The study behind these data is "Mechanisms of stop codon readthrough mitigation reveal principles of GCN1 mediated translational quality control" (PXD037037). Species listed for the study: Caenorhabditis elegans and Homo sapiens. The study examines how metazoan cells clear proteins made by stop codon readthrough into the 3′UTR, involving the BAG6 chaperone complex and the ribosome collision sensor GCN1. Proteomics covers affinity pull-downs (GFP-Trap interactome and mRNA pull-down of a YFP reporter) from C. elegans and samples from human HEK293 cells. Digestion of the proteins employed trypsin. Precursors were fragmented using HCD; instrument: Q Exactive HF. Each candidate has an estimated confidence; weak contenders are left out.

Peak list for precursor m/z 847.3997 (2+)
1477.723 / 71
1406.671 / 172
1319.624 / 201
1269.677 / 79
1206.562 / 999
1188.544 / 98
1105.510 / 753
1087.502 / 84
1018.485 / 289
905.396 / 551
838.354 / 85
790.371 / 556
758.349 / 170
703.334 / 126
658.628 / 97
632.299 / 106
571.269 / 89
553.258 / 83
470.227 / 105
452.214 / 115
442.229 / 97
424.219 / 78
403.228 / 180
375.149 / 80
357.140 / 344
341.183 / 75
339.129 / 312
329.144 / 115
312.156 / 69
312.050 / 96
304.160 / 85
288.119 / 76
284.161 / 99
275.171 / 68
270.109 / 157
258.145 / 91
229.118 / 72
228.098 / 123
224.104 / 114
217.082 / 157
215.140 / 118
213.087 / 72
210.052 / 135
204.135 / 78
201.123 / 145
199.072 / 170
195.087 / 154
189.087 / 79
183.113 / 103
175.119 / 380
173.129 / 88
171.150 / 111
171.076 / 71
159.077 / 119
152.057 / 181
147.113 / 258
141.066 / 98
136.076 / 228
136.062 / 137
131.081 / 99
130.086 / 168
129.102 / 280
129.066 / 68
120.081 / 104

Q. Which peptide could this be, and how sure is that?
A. ESASLTSLDSANDVER (near certain, 99%)

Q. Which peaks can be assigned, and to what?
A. y11 at 1206.562, y10 at 1105.510, y7 at 790.371, y8 at 905.396, y1 at 175.119, b4-H2O at 357.140, y9 at 1018.485, y12 at 1319.624, y3 at 403.228, y13 at 1406.671, b2-H2O at 199.072, b3-H2O at 270.109, b2 at 217.082, int SL at 201.123, y6 at 703.334, int SA at 159.077, int LT at 215.140, int NDV at 329.144, y5 at 632.299, b5-H2O at 470.227, int SL-H2O at 183.113, int SA-CO at 131.081, y11-H2O at 1188.544, int SA-H2O at 141.066, b6-H2O at 571.269, int SL-CO at 173.129, y2 at 304.160, y10-H2O at 1087.502, y10^2 at 553.258, b4 at 375.149, a2 at 189.087, b3 at 288.119, int LD at 229.118, y14 at 1477.723